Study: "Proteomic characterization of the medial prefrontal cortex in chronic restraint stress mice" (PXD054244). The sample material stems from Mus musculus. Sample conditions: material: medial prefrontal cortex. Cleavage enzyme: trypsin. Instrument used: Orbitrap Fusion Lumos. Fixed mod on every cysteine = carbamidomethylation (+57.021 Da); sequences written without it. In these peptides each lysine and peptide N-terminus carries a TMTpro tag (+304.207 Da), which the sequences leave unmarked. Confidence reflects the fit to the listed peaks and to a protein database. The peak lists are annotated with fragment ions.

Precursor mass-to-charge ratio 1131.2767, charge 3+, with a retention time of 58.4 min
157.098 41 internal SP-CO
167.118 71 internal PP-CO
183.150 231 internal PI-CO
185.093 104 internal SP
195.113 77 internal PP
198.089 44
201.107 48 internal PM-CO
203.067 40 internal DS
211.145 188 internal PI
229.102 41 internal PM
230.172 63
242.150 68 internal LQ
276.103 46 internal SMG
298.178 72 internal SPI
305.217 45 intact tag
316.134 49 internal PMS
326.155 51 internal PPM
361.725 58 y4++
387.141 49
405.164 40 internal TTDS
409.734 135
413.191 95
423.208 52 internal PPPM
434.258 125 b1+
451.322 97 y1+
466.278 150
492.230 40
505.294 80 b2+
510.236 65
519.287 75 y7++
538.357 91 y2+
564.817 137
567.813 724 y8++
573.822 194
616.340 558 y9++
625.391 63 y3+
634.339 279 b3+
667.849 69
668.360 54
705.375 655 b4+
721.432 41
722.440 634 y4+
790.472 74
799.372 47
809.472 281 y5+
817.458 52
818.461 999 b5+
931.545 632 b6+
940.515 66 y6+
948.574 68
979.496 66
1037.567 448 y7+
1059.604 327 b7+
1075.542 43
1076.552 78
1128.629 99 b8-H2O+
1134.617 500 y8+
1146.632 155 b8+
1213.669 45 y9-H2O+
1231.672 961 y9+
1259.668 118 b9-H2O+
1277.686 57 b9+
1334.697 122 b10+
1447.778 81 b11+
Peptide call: EAEALLQSMGLTTDSPIVPPPMSPSSK
Chance of being right: 0.99
Not ruled out: -
Mods: only the fixed ones; Molecular formula: C136[13C]14H249N31[15N]4O48S2; Calculated monoisotopic mass: 3390.7912 Da; Matched intensity: 86%; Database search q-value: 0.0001; Protein match: Cytoplasmic dynein 1 intermediate chain 2 (Dync1i2, O88487); Location: 59-85; Protein's organism: Mus musculus